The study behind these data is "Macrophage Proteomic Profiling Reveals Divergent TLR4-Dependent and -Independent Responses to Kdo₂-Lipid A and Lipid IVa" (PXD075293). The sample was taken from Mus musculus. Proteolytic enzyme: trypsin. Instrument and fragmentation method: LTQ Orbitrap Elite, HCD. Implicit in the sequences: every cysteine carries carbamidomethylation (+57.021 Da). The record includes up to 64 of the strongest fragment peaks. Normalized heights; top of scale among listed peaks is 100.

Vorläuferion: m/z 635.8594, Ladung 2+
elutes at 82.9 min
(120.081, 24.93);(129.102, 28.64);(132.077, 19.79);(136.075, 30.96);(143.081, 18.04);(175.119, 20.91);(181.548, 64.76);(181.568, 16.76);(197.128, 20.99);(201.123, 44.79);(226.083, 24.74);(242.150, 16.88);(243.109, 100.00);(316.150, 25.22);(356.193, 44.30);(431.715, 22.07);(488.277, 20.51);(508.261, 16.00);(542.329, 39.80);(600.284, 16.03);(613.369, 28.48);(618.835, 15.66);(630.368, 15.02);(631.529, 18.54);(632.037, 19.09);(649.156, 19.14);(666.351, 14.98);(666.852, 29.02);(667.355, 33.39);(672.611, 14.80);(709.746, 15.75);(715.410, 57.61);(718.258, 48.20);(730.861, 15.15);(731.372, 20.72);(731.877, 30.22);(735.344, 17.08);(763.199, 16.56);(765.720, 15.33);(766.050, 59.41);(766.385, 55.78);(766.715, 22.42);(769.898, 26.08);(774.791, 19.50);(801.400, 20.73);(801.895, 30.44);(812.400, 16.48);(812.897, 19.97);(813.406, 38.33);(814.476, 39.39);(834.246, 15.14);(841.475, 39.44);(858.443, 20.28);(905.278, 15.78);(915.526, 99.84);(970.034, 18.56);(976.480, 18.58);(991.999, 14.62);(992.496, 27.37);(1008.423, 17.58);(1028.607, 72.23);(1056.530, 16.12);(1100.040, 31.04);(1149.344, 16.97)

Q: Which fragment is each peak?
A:
mz,ion
175.119,y1
226.083,b2-NH3
243.109,b2
356.193,b3
488.277,y4
715.410,y6
814.476,y7
915.526,y8
1028.607,y9

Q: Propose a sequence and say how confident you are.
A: NQLTVNLEAIR
How sure: 99%